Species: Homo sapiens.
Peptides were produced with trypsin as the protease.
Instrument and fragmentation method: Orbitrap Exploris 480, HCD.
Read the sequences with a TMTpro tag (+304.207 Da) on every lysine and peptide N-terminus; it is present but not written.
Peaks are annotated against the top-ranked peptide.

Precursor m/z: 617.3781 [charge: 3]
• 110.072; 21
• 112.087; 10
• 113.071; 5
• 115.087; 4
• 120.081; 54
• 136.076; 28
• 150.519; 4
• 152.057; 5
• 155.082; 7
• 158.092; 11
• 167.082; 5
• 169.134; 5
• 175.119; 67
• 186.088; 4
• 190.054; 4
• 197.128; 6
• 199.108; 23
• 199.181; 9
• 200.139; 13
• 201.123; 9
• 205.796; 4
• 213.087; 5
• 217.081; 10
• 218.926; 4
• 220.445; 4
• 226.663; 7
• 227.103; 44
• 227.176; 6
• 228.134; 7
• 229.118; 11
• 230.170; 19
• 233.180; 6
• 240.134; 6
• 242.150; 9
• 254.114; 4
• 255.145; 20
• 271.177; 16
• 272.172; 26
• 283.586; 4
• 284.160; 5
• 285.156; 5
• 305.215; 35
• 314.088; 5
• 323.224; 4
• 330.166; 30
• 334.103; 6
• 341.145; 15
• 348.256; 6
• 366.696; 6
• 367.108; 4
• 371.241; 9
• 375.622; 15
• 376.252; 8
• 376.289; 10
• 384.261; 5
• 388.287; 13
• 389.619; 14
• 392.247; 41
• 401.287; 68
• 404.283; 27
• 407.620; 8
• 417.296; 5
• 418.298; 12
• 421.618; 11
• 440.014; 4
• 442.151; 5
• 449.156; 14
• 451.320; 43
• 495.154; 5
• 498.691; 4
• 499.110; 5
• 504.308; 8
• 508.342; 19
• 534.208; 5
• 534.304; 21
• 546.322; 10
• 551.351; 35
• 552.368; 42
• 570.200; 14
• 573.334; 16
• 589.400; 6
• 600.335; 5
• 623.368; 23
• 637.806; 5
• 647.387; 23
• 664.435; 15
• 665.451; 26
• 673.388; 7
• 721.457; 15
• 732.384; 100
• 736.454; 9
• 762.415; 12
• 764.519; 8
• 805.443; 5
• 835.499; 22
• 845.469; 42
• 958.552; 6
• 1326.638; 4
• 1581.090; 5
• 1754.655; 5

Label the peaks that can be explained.
| m/z | ion |
|---|---|
| 305.22 | intact tag |
| 341.15 | internal PGAD |
| 392.25 | b1 |
| 451.32 | y1 |
| 546.32 | b3 |
| 552.37 | y2 |
| 665.45 | y3 |
| 732.38 | b5 |
| 764.52 | y4 |
| 845.47 | b6 |
| 958.55 | b7 |

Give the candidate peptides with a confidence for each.
* SPGADLLQVLTK [high, 99%]